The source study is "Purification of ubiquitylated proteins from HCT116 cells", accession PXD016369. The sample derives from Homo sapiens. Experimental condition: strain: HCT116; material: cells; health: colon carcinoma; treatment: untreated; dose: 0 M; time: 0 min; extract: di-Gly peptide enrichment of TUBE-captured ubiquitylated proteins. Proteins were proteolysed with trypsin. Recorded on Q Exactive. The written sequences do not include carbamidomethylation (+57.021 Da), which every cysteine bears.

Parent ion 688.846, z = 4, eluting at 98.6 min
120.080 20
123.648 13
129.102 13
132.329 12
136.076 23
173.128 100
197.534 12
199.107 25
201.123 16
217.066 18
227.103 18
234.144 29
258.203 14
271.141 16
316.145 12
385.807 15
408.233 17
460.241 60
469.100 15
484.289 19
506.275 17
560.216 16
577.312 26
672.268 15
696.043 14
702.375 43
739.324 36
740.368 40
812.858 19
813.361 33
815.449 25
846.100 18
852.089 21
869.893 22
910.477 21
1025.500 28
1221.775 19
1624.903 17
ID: SLPEEDVAEIQHAEEFLIK(gg)PESK
Certainty: 0.60
Assigned peaks: 120.080 (immonium F), 129.102 (y1-H2O), 173.128 (a2), 201.123 (b2), 234.144 (y2), 408.233 (y6++), 460.241 (y4), 702.375 (y5), 815.449 (y6)